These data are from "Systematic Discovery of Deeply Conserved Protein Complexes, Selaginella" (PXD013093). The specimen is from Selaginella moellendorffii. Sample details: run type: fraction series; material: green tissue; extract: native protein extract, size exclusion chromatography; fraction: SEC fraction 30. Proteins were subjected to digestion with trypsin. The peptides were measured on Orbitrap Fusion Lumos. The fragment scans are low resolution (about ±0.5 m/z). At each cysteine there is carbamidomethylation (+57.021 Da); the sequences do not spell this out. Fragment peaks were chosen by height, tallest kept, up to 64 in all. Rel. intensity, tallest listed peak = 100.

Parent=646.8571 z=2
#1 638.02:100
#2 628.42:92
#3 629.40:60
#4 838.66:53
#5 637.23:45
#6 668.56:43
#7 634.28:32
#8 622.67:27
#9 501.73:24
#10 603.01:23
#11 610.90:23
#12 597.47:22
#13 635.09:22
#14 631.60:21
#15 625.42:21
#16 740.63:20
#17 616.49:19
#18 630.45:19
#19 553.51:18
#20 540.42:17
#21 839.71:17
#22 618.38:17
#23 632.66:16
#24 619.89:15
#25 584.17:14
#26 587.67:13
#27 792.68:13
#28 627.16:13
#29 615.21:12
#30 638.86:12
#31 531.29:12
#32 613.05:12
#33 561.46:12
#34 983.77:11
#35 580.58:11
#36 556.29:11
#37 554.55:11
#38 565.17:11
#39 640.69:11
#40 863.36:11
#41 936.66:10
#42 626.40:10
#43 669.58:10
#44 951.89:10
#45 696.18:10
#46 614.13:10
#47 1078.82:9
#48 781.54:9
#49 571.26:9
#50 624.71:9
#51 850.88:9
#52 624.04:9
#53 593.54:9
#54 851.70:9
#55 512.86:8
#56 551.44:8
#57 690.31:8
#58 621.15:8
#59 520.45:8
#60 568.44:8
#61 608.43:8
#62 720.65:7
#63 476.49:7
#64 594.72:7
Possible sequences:
#1 VNAGLGIN[+0.9840]GAIHR (0.95)
Mass error: -0.0 ppm
Matched intensity: 24%
Backbone bonds with an ion: 5 of 12
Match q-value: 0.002
Protein: Macro domain-containing protein (SELMODRAFT_113024, D8SBP6)
Taxon: Selaginella moellendorffii
What each peak is: 476.49 (y9++), 553.51 (y5+), 608.43 (b7-NH3+), 638.02 (parent-H2O++), 668.56 (y6+), 669.58 (y6+ isotope), 740.63 (b8+), 781.54 (y7+), 838.66 (y8+), 839.71 (y8+ isotope)